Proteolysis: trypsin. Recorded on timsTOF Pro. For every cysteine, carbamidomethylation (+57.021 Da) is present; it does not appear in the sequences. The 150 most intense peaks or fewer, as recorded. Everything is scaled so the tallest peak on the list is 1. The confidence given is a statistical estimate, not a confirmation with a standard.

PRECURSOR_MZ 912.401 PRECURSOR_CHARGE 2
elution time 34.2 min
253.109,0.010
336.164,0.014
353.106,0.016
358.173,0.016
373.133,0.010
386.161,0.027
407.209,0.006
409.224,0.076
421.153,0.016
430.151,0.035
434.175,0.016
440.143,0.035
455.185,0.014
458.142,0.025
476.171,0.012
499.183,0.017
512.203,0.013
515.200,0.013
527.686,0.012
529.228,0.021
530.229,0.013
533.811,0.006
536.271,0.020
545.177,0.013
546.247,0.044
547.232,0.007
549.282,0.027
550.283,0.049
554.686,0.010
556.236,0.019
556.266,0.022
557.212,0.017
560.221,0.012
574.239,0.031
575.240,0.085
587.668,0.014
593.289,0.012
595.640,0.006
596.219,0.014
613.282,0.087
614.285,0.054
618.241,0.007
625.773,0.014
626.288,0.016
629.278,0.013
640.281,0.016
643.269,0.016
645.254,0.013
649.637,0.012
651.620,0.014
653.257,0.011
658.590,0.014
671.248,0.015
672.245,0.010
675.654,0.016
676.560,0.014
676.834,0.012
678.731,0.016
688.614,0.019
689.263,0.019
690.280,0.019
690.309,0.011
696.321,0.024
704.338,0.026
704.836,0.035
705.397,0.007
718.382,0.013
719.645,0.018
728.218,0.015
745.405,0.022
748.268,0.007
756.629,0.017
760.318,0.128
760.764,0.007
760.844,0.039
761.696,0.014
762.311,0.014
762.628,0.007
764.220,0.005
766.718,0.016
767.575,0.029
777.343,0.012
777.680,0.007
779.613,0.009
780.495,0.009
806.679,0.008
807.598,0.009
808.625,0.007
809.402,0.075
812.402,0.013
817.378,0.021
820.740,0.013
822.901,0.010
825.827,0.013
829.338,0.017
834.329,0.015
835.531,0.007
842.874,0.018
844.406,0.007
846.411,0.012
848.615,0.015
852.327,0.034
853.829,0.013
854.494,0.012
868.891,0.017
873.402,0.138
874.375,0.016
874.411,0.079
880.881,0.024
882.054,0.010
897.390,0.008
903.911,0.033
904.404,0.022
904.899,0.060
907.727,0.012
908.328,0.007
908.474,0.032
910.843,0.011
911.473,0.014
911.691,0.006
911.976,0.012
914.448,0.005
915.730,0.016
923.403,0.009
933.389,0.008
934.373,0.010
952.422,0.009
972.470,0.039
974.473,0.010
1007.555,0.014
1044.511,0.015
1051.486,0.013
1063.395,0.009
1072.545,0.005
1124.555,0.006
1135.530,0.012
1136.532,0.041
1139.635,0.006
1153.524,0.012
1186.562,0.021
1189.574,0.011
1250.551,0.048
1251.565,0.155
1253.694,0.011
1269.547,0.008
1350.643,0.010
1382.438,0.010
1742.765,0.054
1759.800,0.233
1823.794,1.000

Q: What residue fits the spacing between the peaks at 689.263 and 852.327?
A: They sit 163.064 apart, and that matches tyrosine (Y) (residue mass 163.063).

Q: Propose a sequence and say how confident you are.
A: SSENGVDYVIM[+15.9949]GM[+15.9949]PHR
P(correct): 99%

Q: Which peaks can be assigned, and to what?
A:
* 409.224 = y3
* 556.266 = y4
* 613.282 = y5
* 760.318 = y6
* 873.402 = y7
* 972.470 = y8
* 1135.530 = y9
* 1250.551 = y10
* 625.773 = y10²⁺
* 760.844 = y13²⁺
* 868.891 = y15²⁺
* 574.239 = b6
* 689.263 = b7
* 852.327 = b8
* 549.282 = y5-CH4SO
* 696.321 = y6-CH4SO
* 809.402 = y7-CH4SO
* 908.474 = y8-CH4SO
* 1186.562 = y10-CH4SO
* 458.142 = b5-NH3
* 556.236 = b6-H2O
* 557.212 = b6-NH3
* 671.248 = b7-H2O
* 834.329 = b8-H2O
* 933.389 = b9-H2O
* 934.373 = b9-NH3
* 546.247 = a6
* 1823.794 = prec
* 614.285 = y5 isotope
* 672.245 = b7-H2O isotope
* 874.411 = y7 isotope

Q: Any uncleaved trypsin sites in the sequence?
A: No missed sites.

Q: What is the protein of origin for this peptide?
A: 2-oxoglutarate dehydrogenase complex component E1 (OGDH, Q148N0), residues 297 to 312 (other genes whose proteins hold it: 1).

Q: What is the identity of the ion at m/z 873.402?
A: m/z 873.402 is due to y7, that is, the last 7 residues (IMGMPHR), charge 1+.

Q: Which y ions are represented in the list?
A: y3, y4, y5, y6, y7, y8, y9, y10, y13 and y15.